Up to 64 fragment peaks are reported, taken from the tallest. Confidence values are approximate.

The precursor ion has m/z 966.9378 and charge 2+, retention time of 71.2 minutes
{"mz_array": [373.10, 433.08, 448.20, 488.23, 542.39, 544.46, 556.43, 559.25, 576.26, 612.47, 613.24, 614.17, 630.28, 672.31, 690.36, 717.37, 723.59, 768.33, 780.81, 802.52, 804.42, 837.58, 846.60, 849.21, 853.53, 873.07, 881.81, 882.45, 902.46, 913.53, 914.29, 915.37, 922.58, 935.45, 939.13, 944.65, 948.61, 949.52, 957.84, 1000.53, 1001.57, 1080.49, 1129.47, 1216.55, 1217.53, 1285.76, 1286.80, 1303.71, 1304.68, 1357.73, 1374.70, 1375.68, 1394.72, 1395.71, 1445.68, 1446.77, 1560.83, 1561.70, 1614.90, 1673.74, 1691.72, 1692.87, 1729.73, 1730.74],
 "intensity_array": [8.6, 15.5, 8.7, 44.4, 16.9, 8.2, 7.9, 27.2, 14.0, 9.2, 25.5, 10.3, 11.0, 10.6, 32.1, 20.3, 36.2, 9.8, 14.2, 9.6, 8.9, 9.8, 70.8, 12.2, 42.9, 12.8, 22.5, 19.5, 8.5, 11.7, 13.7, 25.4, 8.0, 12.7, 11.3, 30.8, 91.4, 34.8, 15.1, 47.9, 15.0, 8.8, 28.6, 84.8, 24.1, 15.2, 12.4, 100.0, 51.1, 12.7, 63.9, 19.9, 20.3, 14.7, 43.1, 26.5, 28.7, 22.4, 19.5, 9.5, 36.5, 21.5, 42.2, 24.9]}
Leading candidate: [Carbamidomethyl]-LAMDAASSEFYNKEDGK
Match confidence: 90%
Mods: carbamidomethylation on the N-terminus | Formula: C82H125N21O31S | Calculated monoisotopic mass: 1931.8571 Da | Precursor error: +2.0 ppm | Matched intensity: 71% | Cleavages seen: 14 of 16 | Residues whose order the peaks leave open: E14-D15, G16-K17
Fragment matches: [(448.20, "y4"), (576.26, "y5 +K"), (690.36, "y6 +N"), (853.53, "y7 +Y"), (1000.53, "y8 +F"), (1129.47, "y9 +E"), (1216.55, "y10 +S"), (1303.71, "y11 +S"), (1374.70, "y12 +A"), (1445.68, "y13 +A"), (723.59, "y13^2"), (1560.83, "y14 +D"), (780.81, "y14^2"), (1691.72, "y15 +M"), (846.60, "y15^2"), (881.81, "y16^2 +A"), (373.10, "b3 +[Carbamidomethyl]-LAM"), (488.23, "b4 +D"), (559.25, "b5 +A"), (630.28, "b6 +A"), (717.37, "b7 +S"), (804.42, "b8 +S"), (1080.49, "b10 +EF"), (1729.73, "b15"), (672.31, "y6-H2O"), (556.43, "y9-H2O^2"), (1673.74, "y15-H2O"), (873.07, "y16-H2O^2"), (915.37, "b9-H2O"), (957.84, "precursor-H2O^2"), (1001.57, "y8 iso1"), (1217.53, "y10 iso1"), (1304.68, "y11 iso1"), (1375.68, "y12 iso1"), (1446.77, "y13 iso1"), (1561.70, "y14 iso1"), (1692.87, "y15 iso1"), (1730.74, "b15 iso1")]

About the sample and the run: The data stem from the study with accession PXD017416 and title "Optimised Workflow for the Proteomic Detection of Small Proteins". The material is from Bacillus subtilis subsp. subtilis str. 168. It compares small protein enrichment on small-pore solid phase material, alternative proteases to trypsin (Lys-C, Arg-C, chymotrypsin) and a proteogenomic search database, and applies the protocol to cells grown under 14 conditions. Conditions of this sample: strain: 168 trp+; material: cells; extract: trypsin digest; method: LTQ Orbitrap Elite, CID. Protein cleavage by trypsin. The technique used to fragment the peptides was CID. The fragment scans are low resolution (about ±0.5 m/z).